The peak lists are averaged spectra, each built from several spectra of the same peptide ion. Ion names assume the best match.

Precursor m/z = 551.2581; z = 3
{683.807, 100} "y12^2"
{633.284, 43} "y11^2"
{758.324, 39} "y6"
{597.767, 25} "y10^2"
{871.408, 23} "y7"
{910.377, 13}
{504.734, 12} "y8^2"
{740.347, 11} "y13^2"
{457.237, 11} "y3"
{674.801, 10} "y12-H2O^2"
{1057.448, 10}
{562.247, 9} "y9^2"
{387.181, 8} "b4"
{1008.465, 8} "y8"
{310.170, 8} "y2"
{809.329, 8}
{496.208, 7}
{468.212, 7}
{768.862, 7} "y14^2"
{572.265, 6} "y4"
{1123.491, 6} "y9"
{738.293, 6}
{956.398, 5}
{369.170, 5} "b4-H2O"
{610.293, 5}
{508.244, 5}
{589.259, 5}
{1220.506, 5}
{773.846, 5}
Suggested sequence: DGLTAADHLGEDFYK, probability 0.99
Modified residues: none
Elemental formula: C73H106N18O26
Calculated monoisotopic mass: 1650.7526 Da
Matched intensity: 81%
Stretches of unproven order: G10-E11, Y14-K15

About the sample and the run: Organism(s): Zea mays. How were the ions fragmented? By CID.